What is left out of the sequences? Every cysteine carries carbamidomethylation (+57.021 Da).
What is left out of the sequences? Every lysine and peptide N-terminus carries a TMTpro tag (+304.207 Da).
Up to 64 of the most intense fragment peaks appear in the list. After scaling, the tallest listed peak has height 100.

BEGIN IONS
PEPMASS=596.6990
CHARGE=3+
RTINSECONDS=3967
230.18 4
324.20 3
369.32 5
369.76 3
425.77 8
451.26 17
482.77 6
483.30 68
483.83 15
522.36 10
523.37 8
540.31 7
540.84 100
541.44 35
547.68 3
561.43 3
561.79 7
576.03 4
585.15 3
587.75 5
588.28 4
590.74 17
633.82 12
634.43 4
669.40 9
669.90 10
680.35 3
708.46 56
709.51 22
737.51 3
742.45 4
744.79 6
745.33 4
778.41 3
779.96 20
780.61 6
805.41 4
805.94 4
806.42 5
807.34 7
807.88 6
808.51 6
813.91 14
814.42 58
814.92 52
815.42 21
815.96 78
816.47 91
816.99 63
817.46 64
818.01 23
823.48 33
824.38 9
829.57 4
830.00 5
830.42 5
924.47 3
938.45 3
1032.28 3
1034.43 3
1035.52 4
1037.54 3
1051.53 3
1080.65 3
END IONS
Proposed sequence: KLDDWAK
Est. probability: 0.99
Runners-up: none
Mods: only the fixed ones
Molecular formula: C64[13C]21H137N13[15N]6O21
Calculated monoisotopic mass: 1787.0763 Da
Precursor error: -0.6 ppm
Explained intensity: 33%
Backbone bonds with an ion: 6 of 6
From protein: Small secreted protein (KY5_4363, A0A291QCF2)
Residues the ladder does not order: none
Fragment matches: 425.77: b2++; 451.26: y1+; 483.30: b3++; 522.36: y2+; 540.84: b4++; 590.74: precursor-H2O+++; 633.82: b5++; 669.40: b6++; 708.46: y3+; 737.51: b1+; 823.48: y4+; 824.38: y4+ isotope; 938.45: y5+; 1051.53: y6+; 1080.65: b4+

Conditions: The sample is from Streptomyces formicae. Experimental condition: material: whole-cell biomass; medium: SFM agar; time: 5 days growth. Digestion protease: trypsin. Fragmentation: CID; instrument: Orbitrap Eclipse. Fragment masses are of low resolution, good to about 0.5 m/z.